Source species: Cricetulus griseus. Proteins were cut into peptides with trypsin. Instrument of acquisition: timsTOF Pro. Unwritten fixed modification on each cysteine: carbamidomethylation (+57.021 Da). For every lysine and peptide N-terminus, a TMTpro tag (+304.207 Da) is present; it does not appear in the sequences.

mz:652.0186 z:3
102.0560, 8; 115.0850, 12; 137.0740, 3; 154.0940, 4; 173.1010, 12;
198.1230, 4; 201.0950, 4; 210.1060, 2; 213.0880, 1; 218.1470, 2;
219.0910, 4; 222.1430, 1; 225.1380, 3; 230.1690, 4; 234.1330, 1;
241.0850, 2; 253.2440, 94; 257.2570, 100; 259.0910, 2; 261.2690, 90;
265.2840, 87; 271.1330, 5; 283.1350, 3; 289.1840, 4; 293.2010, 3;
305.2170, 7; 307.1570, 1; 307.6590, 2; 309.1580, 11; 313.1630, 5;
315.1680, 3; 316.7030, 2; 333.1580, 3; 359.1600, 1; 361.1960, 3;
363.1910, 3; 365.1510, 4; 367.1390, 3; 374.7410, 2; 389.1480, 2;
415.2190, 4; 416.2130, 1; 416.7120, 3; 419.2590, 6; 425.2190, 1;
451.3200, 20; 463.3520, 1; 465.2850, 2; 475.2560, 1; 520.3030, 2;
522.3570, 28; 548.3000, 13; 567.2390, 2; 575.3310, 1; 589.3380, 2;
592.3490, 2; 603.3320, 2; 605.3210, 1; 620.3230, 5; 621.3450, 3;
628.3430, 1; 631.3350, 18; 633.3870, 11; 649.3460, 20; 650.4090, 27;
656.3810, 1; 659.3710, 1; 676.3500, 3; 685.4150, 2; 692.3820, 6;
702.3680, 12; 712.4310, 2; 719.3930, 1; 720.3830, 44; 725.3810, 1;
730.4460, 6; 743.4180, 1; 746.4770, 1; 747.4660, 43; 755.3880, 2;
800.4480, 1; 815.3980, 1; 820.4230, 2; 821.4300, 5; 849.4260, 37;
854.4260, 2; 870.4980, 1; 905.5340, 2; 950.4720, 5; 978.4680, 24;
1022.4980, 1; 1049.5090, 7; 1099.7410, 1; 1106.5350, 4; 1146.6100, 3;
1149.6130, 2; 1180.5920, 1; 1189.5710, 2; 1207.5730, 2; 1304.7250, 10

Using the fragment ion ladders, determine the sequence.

In neutral form, the 3+ precursor at m/z 652.0186 has a mass of 1953.034 Da.

y ladder as read from the C-terminus, with water plus a proton (19.018) as the base:
y1 451.3200: +432.3022 = K(+304.21)
y2 522.3570: +71.0370 = A
y3 650.4090: +128.0520 = Q
y4 747.4660: +97.0570 = P
y6 905.5340: +158.0680 = a gap consistent with A + S, or G + T
MH+ minus the last y ion: 1048.51 = unidentified residues

Take a proton (1.007) as the start and read the b series from the N-terminus:
b1 419.2590: +418.2517 = N with the terminal +304.21
b2 548.3000: +129.0410 = E
b3 649.3460: +101.0460 = T
b4 720.3830: +71.0370 = A
b5 849.4260: +129.0430 = E
b6 978.4680: +129.0420 = E
b7 1049.5090: +71.0410 = A
b8 1106.5350: +57.0260 = G
b9 1207.5730: +101.0380 = T

matched_peptide = NETAEEAGTPQAK; calculated_mass = 1953.030 Da.

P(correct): 99%
Peak identities: Imm-E (102.0560); b1 (419.2590); y1 (451.3200); a2 (520.3030); y2 (522.3570); b2 (548.3000); a3 (621.3450); b3-H2O (631.3350); y3-NH3 (633.3870); b3 (649.3460); y3 (650.4090); b4-H2O (702.3680); b4 (720.3830); y4-NH3 (730.4460); y4 (747.4660); a5 (821.4300); b5 (849.4260); y6 (905.5340); a6 (950.4720); b6 (978.4680); b7 (1049.5090); b8 (1106.5350); b9-H2O (1189.5710); b9 (1207.5730)